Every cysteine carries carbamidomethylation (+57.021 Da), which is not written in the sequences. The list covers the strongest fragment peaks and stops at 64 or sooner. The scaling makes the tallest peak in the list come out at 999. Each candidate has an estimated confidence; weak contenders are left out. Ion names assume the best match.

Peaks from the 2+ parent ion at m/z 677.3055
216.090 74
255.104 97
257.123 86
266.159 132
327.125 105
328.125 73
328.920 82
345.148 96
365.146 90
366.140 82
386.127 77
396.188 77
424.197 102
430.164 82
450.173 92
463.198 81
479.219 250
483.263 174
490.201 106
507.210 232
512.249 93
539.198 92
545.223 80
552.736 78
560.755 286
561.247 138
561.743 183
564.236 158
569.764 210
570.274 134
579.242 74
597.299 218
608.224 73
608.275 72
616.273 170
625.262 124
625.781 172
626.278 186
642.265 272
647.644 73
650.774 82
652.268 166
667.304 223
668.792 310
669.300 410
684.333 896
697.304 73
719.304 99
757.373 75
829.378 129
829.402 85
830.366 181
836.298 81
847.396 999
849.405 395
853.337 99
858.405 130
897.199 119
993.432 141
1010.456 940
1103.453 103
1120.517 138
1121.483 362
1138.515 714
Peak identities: 483.263 (y(4)) | 597.299 (y(5) +N) | 684.333 (y(6) +S) | 847.396 (y(7) +Y) | 424.197 (y(7)^2+) | 1010.456 (y(8) +Y) | 1138.515 (y(9) +Q) | 569.764 (y(9)^2+) | 507.210 (b(4)) | 266.159 (y(2)-H2O) | 667.304 (y(6)-NH3) | 829.378 (y(7)-H2O) | 830.366 (y(7)-NH3) | 993.432 (y(8)-NH3) | 1120.517 (y(9)-H2O) | 1121.483 (y(9)-NH3) | 560.755 (y(9)-H2O^2+) | 561.247 (y(9)-NH3^2+) | 327.125 (b(3)-NH3) | 652.268 (b(5)-H2O) | 853.337 (b(7)-H2O) | 479.219 (a(4)) | 668.792 (precursor-NH3^2+) | 257.123 (internal QQ) | 669.300 (precursor-NH3^2+ M+1)
Candidates:
- SQQYYSNAQHK (99%)
Chemical formula: C58H84N18O20
Mass error: -10.7 ppm
Cleavages seen: 6 of 10
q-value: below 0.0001
Measured neutral mass: 1352.596 Da
Order not fixed by the main ion series: S1-Q2, A8-K11

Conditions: Sample details: organism: Macaca fascicularis; material: sperm. enzyme=trypsin. Acquisition instrument: timsTOF Pro.